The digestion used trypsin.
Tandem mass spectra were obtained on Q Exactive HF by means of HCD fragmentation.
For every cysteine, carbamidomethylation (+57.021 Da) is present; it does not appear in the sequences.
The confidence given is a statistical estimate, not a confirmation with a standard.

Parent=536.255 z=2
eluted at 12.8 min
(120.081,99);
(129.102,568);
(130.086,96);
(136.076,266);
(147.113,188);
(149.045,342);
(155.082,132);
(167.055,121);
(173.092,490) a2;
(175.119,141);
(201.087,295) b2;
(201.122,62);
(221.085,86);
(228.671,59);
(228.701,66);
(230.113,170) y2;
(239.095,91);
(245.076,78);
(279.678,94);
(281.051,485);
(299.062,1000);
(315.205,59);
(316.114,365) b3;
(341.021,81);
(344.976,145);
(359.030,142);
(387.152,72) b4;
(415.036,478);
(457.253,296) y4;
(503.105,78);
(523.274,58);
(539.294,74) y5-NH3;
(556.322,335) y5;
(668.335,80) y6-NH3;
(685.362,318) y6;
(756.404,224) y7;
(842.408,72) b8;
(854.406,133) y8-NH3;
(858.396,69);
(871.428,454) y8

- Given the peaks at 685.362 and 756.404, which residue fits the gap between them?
  Subtraction gives 71.042, which matches the residue mass of alanine (A) (71.037).

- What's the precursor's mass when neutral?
  A neutral mass of 1070.495 Da follows from (m/z − 1.00728) × 2.

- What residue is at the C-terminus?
  Asparagine, written N.

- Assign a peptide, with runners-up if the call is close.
  AEDAEVARPN (prob. 99%)